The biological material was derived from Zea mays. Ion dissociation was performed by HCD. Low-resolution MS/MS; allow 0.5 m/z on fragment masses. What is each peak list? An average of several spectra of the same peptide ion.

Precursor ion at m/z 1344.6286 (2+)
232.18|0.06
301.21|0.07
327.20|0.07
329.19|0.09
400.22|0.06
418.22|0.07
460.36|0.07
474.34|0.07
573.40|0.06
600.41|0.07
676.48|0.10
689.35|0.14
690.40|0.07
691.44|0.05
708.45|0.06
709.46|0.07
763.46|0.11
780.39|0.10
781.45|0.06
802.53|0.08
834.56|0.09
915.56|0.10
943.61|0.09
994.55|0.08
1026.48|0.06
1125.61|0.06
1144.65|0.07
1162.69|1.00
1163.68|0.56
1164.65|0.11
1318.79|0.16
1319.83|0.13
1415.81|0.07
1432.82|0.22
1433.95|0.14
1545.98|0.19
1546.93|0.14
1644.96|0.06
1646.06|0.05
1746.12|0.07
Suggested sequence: ASC(+57.02)VMC(+57.02)AYTVINGVPAC(+57.02)ASSDLLTK [0.99]
Theoretical neutral mass: 2687.2427 Da
Matched intensity: 81%
Backbone bonds with an ion: 14 of 24
Fragment assignments:
| m/z | ion |
|---|---|
| 474.34 | y4 |
| 676.48 | y6 |
| 763.46 | y7 |
| 834.56 | y8 |
| 994.55 | y9 |
| 1162.69 | y11 |
| 1318.79 | y13 |
| 1432.82 | y14 |
| 1545.98 | y15 |
| 1644.96 | y16 |
| 1746.12 | y17 |
| 418.22 | b4 |
| 709.46 | b6 |
| 780.39 | b7 |
| 943.61 | b8 |
| 1144.65 | y11-H2O |
| 1415.81 | y14-NH3 |
| 301.21 | b3-H2O |
| 400.22 | b4-H2O |
| 1026.48 | b9-H2O |
| 1125.61 | b10-H2O |
| 915.56 | a8 |
| 781.45 | b7 isotope |
| 1163.68 | y11 isotope |
| 1319.83 | y13 isotope |
| 1433.95 | y14 isotope |
| 1546.93 | y15 isotope |
| 1646.06 | y16 isotope |